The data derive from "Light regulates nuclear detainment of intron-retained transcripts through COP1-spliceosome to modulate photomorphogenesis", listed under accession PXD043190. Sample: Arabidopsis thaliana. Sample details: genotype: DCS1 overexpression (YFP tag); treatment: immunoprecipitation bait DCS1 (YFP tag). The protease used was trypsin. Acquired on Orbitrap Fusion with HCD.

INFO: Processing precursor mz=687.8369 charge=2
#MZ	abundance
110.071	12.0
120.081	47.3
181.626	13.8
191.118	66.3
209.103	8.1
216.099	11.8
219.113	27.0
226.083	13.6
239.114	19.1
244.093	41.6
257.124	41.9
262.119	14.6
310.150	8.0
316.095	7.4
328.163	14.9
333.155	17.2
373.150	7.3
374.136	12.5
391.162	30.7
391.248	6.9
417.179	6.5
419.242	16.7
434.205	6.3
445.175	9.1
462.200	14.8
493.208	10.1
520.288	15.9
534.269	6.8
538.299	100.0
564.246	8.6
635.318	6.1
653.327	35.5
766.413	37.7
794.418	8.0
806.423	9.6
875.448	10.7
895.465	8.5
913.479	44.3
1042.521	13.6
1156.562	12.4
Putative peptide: AFNEFLDPLAHT, 0.99
Modified residues: none; Share of listed intensity explained: 87%; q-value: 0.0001; Neutral mass: 1373.659 Da; Termini: one end was not made by the enzyme
Identified fragments: 257.124 = y2, 328.163 = y3, 538.299 = y5, 653.327 = y6, 766.413 = y7, 913.479 = y8, 1042.521 = y9, 1156.562 = y10, 219.113 = b2, 333.155 = b3, 462.200 = b4, 239.114 = y2-H2O, 310.150 = y3-H2O, 520.288 = y5-H2O, 635.318 = y6-H2O, 895.465 = y8-H2O, 445.175 = b4-NH3, 191.118 = a2, 434.205 = a4, 209.103 = int AH, 216.099 = int NE-CO, 226.083 = int NE-H2O, 244.093 = int NE, 262.119 = int FN, 373.150 = int FNE-H2O, 391.162 = int FNE, 419.242 = int PLAH, 110.071 = immonium H, 120.081 = immonium F